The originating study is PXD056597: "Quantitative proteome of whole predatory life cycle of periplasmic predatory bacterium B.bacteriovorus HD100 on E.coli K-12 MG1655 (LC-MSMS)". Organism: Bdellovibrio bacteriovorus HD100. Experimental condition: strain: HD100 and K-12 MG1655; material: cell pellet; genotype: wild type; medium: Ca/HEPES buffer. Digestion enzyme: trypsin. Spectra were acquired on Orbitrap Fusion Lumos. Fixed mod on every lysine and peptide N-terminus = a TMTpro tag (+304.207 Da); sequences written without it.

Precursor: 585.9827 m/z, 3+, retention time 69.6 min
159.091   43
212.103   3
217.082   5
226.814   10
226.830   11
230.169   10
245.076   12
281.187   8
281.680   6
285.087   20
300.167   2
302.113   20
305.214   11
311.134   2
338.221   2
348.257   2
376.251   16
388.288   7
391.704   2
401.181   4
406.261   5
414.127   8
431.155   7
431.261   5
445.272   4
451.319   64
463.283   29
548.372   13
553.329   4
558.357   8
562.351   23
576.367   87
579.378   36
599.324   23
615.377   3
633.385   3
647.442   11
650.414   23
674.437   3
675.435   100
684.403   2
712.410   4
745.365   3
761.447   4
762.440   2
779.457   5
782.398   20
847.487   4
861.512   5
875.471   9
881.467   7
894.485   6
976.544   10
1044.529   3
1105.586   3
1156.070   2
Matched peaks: 300.167 -> y5++ | 305.214 -> cleaved tag | 406.261 -> b1+ | 553.329 -> b2+ | 599.324 -> y5+ | 712.410 -> y6+ | 782.398 -> b4+ | 875.471 -> y7+ | 881.467 -> b5+ | 1044.529 -> b6+
Top hit: TFNDVYIPNVNR
Match probability: 90%
Runners-up: none close
Elemental formula: C73[13C]7H123N19[15N]2O23
Monoisotopic mass: 1754.9276 Da
Share of listed intensity explained: 12%
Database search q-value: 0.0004
Protein: Efflux transporter (nolG, Q6MIU0)
Residues whose order the peaks leave open: N3-D4, P8-R12